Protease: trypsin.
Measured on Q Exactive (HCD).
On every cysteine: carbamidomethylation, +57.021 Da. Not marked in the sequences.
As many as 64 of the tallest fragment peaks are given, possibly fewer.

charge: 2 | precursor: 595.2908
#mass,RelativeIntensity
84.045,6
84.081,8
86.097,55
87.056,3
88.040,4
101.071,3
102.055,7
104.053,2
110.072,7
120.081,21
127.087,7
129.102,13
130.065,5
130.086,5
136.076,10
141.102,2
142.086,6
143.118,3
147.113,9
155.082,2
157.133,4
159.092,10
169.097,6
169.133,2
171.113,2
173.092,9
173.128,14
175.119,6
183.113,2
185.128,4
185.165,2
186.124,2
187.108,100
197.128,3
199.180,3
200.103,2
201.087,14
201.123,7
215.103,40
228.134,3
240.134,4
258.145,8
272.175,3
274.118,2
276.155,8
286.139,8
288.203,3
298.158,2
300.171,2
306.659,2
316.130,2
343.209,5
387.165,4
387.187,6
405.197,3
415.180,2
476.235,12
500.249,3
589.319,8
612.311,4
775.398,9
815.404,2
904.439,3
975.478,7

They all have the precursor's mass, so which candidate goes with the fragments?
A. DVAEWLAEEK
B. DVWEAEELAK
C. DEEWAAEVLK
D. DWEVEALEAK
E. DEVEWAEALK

Candidate A, DVAEWLAEEK.

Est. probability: 99%
Interpreted peaks: {"147.113": "y1", "276.155": "y2", "405.197": "y3", "476.235": "y4", "589.319": "y5", "775.398": "y6", "904.439": "y7", "975.478": "y8", "215.103": "b2", "286.139": "b3", "415.180": "b4", "129.102": "y1-H2O", "130.086": "y1-NH3", "387.187": "y3-H2O", "88.040": "a1", "187.108": "a2", "258.145": "a3", "143.118": "int VA-CO", "157.133": "int LA-CO", "171.113": "int VA", "173.092": "int AE-CO", "185.128": "int LA", "201.087": "int AE", "272.175": "int WL-CO", "300.171": "int WL", "316.130": "int EW", "387.165": "int AEW", "500.249": "int AEWL", "84.045": "imm E-H2O", "84.081": "imm K-NH3", "86.097": "imm L/I", "102.055": "imm E", "159.092": "imm W"}